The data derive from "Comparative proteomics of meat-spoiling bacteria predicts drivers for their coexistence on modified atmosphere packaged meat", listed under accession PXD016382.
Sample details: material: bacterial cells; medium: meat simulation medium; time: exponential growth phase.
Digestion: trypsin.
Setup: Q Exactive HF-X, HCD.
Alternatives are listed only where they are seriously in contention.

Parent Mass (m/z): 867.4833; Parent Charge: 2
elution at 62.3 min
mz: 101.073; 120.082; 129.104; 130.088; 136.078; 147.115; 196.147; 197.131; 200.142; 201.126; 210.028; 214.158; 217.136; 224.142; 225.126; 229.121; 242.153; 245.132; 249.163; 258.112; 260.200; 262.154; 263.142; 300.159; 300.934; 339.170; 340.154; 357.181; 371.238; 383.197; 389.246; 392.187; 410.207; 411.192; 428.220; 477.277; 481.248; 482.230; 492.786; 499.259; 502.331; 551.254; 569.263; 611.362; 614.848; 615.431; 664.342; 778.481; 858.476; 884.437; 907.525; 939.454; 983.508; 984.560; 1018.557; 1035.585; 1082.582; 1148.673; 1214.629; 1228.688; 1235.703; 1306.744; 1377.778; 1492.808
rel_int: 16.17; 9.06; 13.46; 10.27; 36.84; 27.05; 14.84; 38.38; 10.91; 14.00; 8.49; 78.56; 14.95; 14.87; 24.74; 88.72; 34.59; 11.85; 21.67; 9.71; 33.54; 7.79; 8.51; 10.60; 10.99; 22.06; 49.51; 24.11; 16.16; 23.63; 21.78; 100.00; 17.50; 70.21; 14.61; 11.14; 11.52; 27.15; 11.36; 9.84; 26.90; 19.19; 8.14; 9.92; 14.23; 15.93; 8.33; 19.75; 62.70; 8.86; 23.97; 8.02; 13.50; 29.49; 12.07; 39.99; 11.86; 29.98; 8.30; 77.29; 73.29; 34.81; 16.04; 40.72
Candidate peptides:
#1 QLDAASLQEYLLEIK [99%]
PTMs: none; Monoisotopic mass: 1732.9247 Da; Precursor mass error: +15.8 ppm; Matched intensity: 68%; Bond coverage: 12 of 14; Protein match: GntR family transcriptional regulator (CKN69_04185, A0A7Z8G5B9); Location: 246-260
Fragment matches:
y1 147.12
y2 260.20
y3 389.25
y4 502.33
y6 778.48
y7 907.53
y8 1035.59
y9 1148.67
y10 1235.70
y11 1306.74
y12 1377.78
y13 1492.81
b2 242.15
b3 357.18
b4 428.22
b5 499.26
y1-H2O 129.10
y1-NH3 130.09
y3-H2O 371.24
y8-NH3 1018.56
b2-H2O 224.14
b2-NH3 225.13
b3-H2O 339.17
b3-NH3 340.15
b4-H2O 410.21
b4-NH3 411.19
b5-H2O 481.25
b5-NH3 482.23
b6-NH3 569.26
b9-NH3 939.45
b11-H2O 1214.63
a1 101.07
a2 214.16
precursor-H2O²⁺ 858.48
internal-SL 201.13
internal-LD 229.12
internal-QE 258.11
internal-LDA 300.16
imm. Y 136.08